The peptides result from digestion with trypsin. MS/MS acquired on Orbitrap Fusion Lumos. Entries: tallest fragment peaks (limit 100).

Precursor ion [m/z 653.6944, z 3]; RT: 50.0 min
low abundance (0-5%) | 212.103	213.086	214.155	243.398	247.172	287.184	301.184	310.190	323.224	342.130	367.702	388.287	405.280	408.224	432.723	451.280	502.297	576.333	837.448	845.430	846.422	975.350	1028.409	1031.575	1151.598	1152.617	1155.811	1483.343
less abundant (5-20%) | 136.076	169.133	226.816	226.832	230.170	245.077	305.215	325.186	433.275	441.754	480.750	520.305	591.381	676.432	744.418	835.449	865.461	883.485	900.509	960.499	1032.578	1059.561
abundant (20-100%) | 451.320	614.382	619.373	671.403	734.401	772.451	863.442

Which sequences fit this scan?
  (tmtpro)-QSVDQ(deam)PVQTGYK(tmtpro) [99%]

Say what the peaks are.
863.442,b5
451.320,y1
734.401,b4
671.403,y3
772.451,y4
619.373,b3
614.382,y2
835.449,a5
520.305,b2
325.186,int PVQ
433.275,b1
1059.561,b7
900.509,y5
883.485,y5-NH3
136.076,imm(Y)
441.754,y5-H2O++
245.077,int DQ(deam)
305.215,cleaved tag
591.381,a3
960.499,b6
846.422,b5-NH3
502.297,b2-H2O
342.130,int DQ(deam)P
845.430,b5-H2O
405.280,a1
1031.575,a7

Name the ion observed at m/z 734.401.
m/z 734.401: b4, the first 4 residues (QSVD), charge 1+.

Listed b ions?
b1, b2, b3, b4, b5, b6 and b7.